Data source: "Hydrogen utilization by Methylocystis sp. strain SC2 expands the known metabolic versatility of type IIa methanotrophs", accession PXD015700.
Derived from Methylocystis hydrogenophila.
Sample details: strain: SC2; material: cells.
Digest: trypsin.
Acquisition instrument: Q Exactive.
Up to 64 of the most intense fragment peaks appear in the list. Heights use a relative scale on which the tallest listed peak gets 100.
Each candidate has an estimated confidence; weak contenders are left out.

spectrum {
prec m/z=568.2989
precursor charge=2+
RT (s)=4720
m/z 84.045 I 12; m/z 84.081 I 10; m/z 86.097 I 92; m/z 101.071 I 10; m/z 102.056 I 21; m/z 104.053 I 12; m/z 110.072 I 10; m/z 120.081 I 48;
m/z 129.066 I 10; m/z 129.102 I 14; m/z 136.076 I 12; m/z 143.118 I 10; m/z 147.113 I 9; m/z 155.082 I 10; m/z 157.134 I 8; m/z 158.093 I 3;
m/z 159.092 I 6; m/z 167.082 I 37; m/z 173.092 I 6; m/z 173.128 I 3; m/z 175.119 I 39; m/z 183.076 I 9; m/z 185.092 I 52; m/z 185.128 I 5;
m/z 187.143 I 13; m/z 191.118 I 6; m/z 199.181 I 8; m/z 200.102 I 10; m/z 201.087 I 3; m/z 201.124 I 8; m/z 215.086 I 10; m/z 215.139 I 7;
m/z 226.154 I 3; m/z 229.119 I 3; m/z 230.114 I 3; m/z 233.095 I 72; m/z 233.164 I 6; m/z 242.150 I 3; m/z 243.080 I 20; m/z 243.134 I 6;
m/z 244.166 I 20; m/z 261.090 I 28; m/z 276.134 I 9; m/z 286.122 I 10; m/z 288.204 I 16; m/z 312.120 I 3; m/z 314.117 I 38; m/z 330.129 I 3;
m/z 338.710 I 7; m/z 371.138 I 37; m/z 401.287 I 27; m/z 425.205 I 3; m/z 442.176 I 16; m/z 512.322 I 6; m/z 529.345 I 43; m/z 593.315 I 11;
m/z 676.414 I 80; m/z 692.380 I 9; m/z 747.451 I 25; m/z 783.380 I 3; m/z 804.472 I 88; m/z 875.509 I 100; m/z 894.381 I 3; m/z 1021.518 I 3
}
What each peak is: 175.119 y1 | 288.204 y2 | 401.287 y3 | 529.345 y4 | 676.414 y5 | 338.710 y5++ | 747.451 y6 | 804.472 y7 | 875.509 y8 | 261.090 b2 | 158.093 y1-NH3 | 512.322 y4-NH3 | 243.080 b2-H2O | 314.117 b3-H2O | 371.138 b4-H2O | 442.176 b5-H2O | 102.056 a1 | 233.095 a2 | 129.066 internal AG | 200.102 internal AGA | 242.150 internal QL | 276.134 internal FQ | 84.045 immonium E-H2O | 86.097 immonium L/I | 101.071 immonium Q | 104.053 immonium M | 120.081 immonium F
Best hit: EMAGAFQLLR, probability 99%
Modifications: none
Calculated mass: 1134.5856 Da
Error: -2.0 ppm
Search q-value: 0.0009
Order taken from the database: E1-M2